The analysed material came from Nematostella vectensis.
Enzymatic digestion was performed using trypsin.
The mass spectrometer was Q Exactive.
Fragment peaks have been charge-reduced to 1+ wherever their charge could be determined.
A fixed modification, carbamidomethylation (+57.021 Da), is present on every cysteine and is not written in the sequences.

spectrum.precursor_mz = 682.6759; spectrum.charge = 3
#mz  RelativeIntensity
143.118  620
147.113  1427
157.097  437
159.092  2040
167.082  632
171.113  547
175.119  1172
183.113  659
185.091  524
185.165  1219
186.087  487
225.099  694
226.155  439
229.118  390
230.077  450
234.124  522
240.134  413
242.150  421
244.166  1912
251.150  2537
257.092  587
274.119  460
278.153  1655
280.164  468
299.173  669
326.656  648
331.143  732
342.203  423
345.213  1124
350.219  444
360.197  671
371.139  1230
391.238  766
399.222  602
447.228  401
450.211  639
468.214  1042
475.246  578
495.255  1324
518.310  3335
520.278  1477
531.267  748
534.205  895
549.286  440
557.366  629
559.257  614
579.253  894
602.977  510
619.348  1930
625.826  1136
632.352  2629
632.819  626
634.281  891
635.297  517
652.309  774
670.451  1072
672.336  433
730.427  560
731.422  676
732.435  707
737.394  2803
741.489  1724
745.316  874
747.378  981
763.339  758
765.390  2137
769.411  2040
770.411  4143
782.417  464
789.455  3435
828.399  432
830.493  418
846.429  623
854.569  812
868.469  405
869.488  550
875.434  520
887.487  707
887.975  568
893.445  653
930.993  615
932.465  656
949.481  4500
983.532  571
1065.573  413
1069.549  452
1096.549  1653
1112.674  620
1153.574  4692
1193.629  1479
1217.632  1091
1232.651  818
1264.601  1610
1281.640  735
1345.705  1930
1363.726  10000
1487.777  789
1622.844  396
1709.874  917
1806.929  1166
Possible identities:
* HSKDPSIQGFCGIVEIMK - confident
PTMs: only the fixed ones | Formula: C89H144N24O27S2 | Calculated monoisotopic mass: 2045.0074 Da | Intensity explained: 34% | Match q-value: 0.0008 | Observed mass: 2045.006 Da | Peptide ends: one end was not made by the enzyme
Annotation: 147.113 y1; 225.099 b2; 278.153 y2; 299.173 internal IQG; 326.656 b6++; 331.143 internal CGI; 342.203 internal IVE; 391.238 y3; 399.222 internal GIVE; 447.228 b8++; 450.211 b4-H2O; 475.246 y8++; 520.278 y4; 619.348 y5; 652.309 b6; 732.435 y6; 737.394 a7; 747.378 b7-H2O; 765.390 b7; 789.455 y7; 828.399 b15++; 875.434 b8-H2O; 893.445 b8; 932.465 b9-H2O; 949.481 y8; 1096.549 y9; 1153.574 y10; 1264.601 y11-NH3; 1281.640 y11